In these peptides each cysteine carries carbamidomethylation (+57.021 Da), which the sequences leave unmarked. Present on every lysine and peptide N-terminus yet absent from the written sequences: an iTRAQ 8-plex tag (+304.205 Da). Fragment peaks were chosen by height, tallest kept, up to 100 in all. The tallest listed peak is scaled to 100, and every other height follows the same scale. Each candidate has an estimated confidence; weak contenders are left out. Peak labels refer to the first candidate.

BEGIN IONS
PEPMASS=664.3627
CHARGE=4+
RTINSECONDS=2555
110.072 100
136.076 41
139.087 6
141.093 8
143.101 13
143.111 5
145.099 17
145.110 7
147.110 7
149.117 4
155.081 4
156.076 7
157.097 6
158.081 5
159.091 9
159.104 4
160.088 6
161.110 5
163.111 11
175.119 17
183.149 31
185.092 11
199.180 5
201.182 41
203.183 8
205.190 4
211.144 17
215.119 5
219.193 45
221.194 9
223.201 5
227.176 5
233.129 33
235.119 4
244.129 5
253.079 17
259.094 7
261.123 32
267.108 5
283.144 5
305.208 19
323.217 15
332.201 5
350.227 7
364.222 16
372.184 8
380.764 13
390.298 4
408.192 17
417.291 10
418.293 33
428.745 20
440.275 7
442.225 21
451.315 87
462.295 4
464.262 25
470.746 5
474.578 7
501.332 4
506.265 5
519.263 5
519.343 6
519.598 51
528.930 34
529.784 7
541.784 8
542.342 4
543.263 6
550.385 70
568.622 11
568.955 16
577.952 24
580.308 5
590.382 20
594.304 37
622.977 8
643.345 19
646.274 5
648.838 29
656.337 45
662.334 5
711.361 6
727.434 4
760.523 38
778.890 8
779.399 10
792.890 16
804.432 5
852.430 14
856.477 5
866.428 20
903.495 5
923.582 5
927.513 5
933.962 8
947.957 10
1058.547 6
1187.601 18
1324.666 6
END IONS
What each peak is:
451.315 y1
550.385 y2
760.523 y4
380.764 y4^2
923.582 y5
462.295 y5^2
643.345 y13^3
418.293 b1
519.343 b2
590.382 b3
727.434 b4
364.222 b4^2
856.477 b5
428.745 b5^2
927.513 b6
464.262 b6^2
1058.547 b7
529.784 b7^2
1187.601 b8
594.304 b8^2
1324.666 b9
442.225 b9^3
711.361 b10^2
474.578 b10^3
792.890 b11^2
528.930 b11^3
866.428 b12^2
577.952 b12^3
947.957 b13^2
501.332 b2-H2O
390.298 a1
183.149 int PI-CO
211.144 int PI
233.129 int PY-CO
235.119 int HP
261.123 int PY
267.108 int HE
408.192 int PYF
110.072 H immonium
136.076 Y immonium
Candidates, best first: {"LTAHEAMEHPYFYPIVK": "99%"}
PTMs: only the fixed ones | Molecular formula: C111[13C]14H188N28[15N]2O31S | Theoretical neutral mass: 2653.4188 Da | Precursor mass error: +1.1 ppm | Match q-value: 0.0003 | Protein match: Casein kinase II subunit alpha (CK2A, A0A1W6AKT3) | Protein positions: 311-327

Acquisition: Source species: Penaeus vannamei. Recorded for this sample: material: hepatopancreas; treatment: white spot syndrome virus infection; time: 12 h post infection. Cleaved with trypsin. Instrument | Q Exactive HF.